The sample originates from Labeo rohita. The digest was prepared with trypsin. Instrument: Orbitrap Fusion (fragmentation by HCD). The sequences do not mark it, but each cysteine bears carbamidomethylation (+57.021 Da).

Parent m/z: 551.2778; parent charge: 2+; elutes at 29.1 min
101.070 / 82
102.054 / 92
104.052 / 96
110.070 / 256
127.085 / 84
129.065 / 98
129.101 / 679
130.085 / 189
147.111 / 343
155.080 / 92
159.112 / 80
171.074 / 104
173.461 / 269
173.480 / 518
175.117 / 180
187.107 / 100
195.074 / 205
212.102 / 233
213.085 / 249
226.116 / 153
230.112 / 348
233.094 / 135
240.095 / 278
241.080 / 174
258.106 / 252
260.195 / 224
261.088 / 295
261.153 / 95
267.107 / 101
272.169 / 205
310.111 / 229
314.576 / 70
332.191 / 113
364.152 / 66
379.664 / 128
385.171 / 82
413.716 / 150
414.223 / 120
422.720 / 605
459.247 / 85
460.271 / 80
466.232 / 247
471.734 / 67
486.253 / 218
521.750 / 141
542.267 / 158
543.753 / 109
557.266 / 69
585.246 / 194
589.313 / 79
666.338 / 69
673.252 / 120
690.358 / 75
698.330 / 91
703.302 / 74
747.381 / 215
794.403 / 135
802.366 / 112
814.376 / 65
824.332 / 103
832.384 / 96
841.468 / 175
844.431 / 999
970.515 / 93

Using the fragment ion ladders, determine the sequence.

The precursor has m/z 551.2778 and charge 2+, which gives a neutral mass of 1100.541 Da.

y ions, from the C-terminus, starting at water plus a proton (19.018):
y1 147.111: +128.093 = K
y2 260.195: +113.084 = L/I
y4 460.271: +200.076 = a gap consistent with A + E
y5 589.313: +129.042 = E
y6 690.358: +101.045 = T
y7 747.381: +57.023 = G
y8 844.431: +97.050 = P
Interval from the last y ion to the full peptide (MH+): 257.12 = a gap consistent with A + W, or E + Q

Partial sequence: [257.12 Da]PGTE[200.076 Da]LK. Leu and Ile weigh the same, so both are written L.

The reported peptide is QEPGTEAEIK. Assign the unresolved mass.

- QE: calculated 257.101, observed 257.12
- AE: calculated 200.080, observed 200.076
Total: 1100.535 Da calculated, 1100.541 Da from the precursor.

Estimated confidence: 99%
Peak annotations:
147.111	y1 +K
260.195	y2 +I
460.271	y4 +AE
589.313	y5 +E
690.358	y6 +T
747.381	y7 +G
844.431	y8 +P
422.720	y8 2+
258.106	b2 +QE
129.101	y1-H2O
130.085	y1-NH3
413.716	y8-H2O 2+
240.095	b2-H2O
241.080	b2-NH3
824.332	b8-H2O
101.070	a1
230.112	a2
542.267	p-H2O 2+
385.171	internal EPGT
585.246	internal PGTEAE
102.054	Imm-E